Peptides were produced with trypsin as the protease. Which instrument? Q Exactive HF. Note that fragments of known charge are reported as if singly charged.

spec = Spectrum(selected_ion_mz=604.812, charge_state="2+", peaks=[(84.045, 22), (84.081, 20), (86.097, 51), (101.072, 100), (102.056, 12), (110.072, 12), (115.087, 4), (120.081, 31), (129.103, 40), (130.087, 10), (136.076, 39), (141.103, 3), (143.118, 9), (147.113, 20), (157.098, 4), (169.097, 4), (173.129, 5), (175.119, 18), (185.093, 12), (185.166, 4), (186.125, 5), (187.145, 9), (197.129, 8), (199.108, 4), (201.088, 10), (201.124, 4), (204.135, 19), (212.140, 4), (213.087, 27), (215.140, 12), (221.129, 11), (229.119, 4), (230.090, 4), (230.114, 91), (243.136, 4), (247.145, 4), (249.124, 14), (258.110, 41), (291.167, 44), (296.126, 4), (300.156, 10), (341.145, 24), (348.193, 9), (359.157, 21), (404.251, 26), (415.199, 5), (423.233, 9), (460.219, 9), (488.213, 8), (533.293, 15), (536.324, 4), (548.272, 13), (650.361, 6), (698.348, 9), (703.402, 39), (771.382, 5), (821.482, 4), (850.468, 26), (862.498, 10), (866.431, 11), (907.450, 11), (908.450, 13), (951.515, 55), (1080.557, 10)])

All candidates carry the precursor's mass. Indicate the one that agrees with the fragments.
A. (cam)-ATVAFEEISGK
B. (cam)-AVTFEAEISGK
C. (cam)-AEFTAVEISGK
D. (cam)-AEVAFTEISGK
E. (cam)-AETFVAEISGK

E fits best. How many b and y ions does each candidate match? 7 for A, 6 for B, 9 for C, 8 for D and 11 for E.

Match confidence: very likely, 85%
Annotated peaks: {"y1": 147.113, "y2": 204.135, "y3": 291.167, "y4": 404.251, "y5": 533.293, "y7": 703.402, "y8": 850.468, "y9": 951.515, "y10": 1080.557, "b2": 258.110, "b3": 359.157, "y1-H2O": 129.103, "y1-NH3": 130.087, "y2-H2O": 186.125, "b3-H2O": 341.145, "b4-H2O": 488.213, "a1": 101.072, "a2": 230.114, "IS-CO internal": 173.129, "AE internal": 201.088, "IS internal": 201.124, "EI-CO internal": 215.140, "TF-CO internal": 221.129, "EI internal": 243.136, "FV internal": 247.145, "TF internal": 249.124, "VAE internal": 300.156, "TFV internal": 348.193, "immonium E-H2O": 84.045, "immonium K-NH3": 84.081, "immonium L/I": 86.097, "immonium E": 102.056, "immonium F": 120.081}